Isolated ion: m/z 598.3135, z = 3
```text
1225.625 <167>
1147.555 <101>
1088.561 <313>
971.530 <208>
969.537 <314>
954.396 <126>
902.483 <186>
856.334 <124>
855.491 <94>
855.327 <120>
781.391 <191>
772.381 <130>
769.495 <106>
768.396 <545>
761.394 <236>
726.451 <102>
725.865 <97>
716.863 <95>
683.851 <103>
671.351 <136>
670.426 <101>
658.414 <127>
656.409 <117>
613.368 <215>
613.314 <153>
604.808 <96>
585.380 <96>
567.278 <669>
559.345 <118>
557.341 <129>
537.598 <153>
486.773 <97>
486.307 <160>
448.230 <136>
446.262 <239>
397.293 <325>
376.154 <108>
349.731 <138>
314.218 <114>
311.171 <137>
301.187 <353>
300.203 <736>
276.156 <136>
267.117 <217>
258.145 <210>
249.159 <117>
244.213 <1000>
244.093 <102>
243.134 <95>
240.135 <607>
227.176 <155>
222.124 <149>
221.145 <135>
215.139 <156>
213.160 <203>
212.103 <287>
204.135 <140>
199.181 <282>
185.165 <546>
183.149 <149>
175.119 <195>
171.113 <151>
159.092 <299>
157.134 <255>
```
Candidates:
1. EKPNVHWEDVIGLEK (secure)
Formula: C81H125N21O25 | Error: +1.7 ppm | Explained intensity: 25% | Backbone bonds with an ion: 8 of 14 | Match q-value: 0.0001 | From protein: Vacuolar sorting protein VPS4, putative (EHI_118900, C4LYN8) | Protein positions: 104-118 | Measured neutral mass: 1791.919 Da
Marked peaks: 240.135: b2-H2O; 768.396: y13 2+; 1088.561: y9; 159.092: imm W; 446.262: y4; 258.145: b2; 902.483: y8; 1225.625: y10; 613.314: y10 2+; 311.171: PNV internal; 276.156: y2; 448.230: PNVH internal; 658.414: y6; 559.345: y5
Looks chimeric with: LINEIIEPVR [z=2] - 175.119: y1; 227.176: b2; 613.368: y5; 726.451: y6; 855.491: y7; 969.537: y8

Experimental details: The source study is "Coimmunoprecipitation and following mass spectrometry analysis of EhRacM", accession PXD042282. Species sampled: Entamoeba histolytica HM-1:IMSS. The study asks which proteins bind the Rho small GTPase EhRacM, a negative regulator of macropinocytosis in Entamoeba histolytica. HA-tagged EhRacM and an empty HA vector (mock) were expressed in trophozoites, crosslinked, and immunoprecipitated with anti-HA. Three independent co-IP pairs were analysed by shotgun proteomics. Peptides were produced with trypsin as the protease. The mass spectrometer was Orbitrap Fusion Lumos.